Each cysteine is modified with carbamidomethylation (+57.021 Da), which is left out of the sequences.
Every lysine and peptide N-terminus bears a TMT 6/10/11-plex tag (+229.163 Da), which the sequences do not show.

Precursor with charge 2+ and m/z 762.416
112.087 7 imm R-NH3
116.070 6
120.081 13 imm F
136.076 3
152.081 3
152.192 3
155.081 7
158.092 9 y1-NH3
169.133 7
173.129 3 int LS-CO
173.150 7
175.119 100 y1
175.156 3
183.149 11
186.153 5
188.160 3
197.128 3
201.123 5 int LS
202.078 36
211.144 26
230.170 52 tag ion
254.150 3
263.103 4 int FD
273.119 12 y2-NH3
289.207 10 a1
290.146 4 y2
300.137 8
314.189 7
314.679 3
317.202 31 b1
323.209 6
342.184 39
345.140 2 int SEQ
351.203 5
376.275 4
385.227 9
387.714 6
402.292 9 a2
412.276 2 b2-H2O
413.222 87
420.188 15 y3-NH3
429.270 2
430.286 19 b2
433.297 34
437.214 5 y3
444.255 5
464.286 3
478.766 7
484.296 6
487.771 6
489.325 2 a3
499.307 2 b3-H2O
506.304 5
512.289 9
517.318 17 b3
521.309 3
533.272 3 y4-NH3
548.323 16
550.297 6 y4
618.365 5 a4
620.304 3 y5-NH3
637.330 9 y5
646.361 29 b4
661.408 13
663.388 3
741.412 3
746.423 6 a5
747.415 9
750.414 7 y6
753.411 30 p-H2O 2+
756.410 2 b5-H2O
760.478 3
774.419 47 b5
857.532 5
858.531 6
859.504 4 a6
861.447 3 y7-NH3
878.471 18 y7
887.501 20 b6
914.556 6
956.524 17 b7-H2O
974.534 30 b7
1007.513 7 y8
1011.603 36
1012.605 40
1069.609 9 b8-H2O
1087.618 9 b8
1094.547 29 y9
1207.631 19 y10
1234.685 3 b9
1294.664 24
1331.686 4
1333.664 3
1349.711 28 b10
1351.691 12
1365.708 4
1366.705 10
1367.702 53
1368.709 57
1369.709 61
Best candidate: SLSEQLSLFDR - 99%
Molecular formula: C64[13C]4H111N16[15N]O22 | Monoisotopic mass: 1522.8194 Da | Intensity explained: 47% | Bond coverage: 10 of 10 | Protein match: Esterase family protein (EU348_10560, A0A411DMK2) | Neutral mass: 1522.817 Da | Stretches of unproven order: none

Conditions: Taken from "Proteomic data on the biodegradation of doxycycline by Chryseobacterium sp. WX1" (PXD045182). Organism(s): Chryseobacterium sp. P567. Sample details: strain: WX1; material: cells; time: 24 h; medium: doxycycline degradation medium. Cleavage enzyme: trypsin. Acquisition: HCD on Orbitrap Exploris 480.